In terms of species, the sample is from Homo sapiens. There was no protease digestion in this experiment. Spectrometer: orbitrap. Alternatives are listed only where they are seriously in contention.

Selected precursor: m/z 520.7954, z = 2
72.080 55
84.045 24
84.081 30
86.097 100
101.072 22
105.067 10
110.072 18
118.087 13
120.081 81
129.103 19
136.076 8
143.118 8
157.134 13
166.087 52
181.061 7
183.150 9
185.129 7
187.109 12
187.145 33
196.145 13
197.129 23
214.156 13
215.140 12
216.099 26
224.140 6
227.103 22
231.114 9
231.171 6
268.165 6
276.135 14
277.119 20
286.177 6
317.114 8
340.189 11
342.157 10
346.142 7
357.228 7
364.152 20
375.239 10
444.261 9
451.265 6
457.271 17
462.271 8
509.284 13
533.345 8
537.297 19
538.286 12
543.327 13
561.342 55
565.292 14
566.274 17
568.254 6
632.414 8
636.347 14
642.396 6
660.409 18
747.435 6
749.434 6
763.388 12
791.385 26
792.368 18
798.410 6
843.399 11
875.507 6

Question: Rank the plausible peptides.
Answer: KFVSVVSQF (99%)

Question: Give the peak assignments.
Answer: 166.087 is y1, 375.239 is b3, 462.271 is b4, 561.342 is b5, 660.409 is b6, 747.435 is b7, 875.507 is b8, 276.135 is y2-H2O, 277.119 is y2-NH3, 364.152 is y3-NH3, 357.228 is b3-H2O, 444.261 is b4-H2O, 543.327 is b5-H2O, 642.396 is b6-H2O, 533.345 is a5, 632.414 is a6, 268.165 is internal VSV-H2O, 286.177 is internal VSV, 72.080 is imm(V), 84.045 is imm(Q-NH3), 84.081 is imm(K-NH3), 101.072 is imm(Q), 120.081 is imm(F)

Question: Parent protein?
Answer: Disheveled-associated activator of morphogenesis 1 (DAAM1, Q9Y4D1), residues 923 to 931.

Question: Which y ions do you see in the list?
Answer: y1.

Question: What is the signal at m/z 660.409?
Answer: Peak at m/z 660.409, assigned b6: the first 6 residues (KFVSVV), charge 1+.